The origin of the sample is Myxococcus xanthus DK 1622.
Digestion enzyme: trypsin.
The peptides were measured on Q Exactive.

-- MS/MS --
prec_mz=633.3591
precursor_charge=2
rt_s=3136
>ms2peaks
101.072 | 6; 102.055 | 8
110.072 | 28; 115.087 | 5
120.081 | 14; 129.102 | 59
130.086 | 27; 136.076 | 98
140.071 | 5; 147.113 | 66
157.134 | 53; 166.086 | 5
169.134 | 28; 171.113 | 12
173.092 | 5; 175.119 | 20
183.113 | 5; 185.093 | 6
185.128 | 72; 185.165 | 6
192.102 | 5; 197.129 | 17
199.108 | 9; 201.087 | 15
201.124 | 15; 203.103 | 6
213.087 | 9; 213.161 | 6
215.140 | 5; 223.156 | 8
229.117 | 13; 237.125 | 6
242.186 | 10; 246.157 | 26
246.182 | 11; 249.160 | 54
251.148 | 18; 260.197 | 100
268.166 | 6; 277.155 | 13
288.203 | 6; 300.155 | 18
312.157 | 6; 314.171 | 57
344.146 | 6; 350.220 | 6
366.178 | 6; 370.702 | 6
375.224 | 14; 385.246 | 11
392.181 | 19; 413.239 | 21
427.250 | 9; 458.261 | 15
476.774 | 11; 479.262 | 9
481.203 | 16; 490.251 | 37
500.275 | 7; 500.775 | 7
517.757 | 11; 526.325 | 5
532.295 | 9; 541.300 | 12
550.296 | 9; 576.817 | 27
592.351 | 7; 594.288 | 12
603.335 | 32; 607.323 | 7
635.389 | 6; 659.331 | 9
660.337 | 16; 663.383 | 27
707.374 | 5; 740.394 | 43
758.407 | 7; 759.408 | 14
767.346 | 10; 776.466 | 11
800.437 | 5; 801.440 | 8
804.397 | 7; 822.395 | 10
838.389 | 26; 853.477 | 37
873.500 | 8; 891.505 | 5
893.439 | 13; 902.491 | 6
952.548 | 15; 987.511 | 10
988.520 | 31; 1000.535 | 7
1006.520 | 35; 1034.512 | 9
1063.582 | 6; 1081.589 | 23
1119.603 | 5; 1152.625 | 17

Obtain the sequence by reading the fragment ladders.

Precursor (2+) at m/z 633.3591: neutral mass 1264.704 Da.

Reading from the C-terminal end, the y series starts at water plus a proton (19.018):
y1 147.113: +128.095 = K
y2 260.197: +113.084 = L/I
y3 375.224: +115.027 = D
y4 490.251: +115.027 = maybe D
y5 603.335: +113.084 = L/I
y6 740.394: +137.059 = H
y7 853.477: +113.083 = L/I
y8 952.548: +99.071 = V
y9 1081.589: +129.041 = E
y10 1152.625: +71.036 = A
Between the last y ion and the whole peptide (MH+): 113.09 = L/I

b series, N-terminal end first, starting from the mass of a proton (1.007):
b2 185.128: +184.121 = a gap that could be A + L/I
b3 314.171: +129.043 = E
b4 413.239: +99.068 = V
b5 526.325: +113.086 = L/I
b6 663.383: +137.058 = H
b7 776.466: +113.083 = L/I
b9 1006.520: +230.054 = maybe D + D
b10 1119.603: +113.083 = L/I
Remainder from the last b ion to MH+ minus water: 128.10 = K

These steps get as far as LAEVLHL{115.027}DLK, leaving the gaps open. Each L may be isoleucine.

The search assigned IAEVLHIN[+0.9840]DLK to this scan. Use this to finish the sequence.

115.027 = N[+0.9840] (calculated 115.027)
Its calculated mass is 1264.703 Da, and the precursor gives 1264.704.

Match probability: 0.99
Fragment assignments:
102.055 → imm E
110.072 → imm H
129.102 → y(1)-18
130.086 → y(1)-17
147.113 → y(1)
157.134 → a(2)
173.092 → int. AE-28
185.128 → b(2)
185.165 → int. VL-28
201.087 → int. AE
201.124 → int. EV-28
213.161 → int. VL
229.117 → int. EV
242.186 → y(2)-18
260.197 → y(2)
300.155 → int. AEV
314.171 → b(3)
344.146 → int. IN[+0.9840]D
350.220 → int. VLH
366.178 → int. HIN[+0.9840]
370.702 → y(6)(2+)
375.224 → y(3)
385.246 → a(4)
413.239 → b(4)
476.774 → y(8)(2+)
479.262 → int. EVLH
481.203 → int. HIN[+0.9840]D
490.251 → y(4)
526.325 → b(5)
532.295 → y(9)-18(2+)
541.300 → y(9)(2+)
576.817 → y(10)(2+)
603.335 → y(5)
635.389 → a(6)
663.383 → b(6)
740.394 → y(6)
776.466 → b(7)
853.477 → y(7)
952.548 → y(8)
1006.520 → b(9)
1063.582 → y(9)-18
1081.589 → y(9)
1119.603 → b(10)
1152.625 → y(10)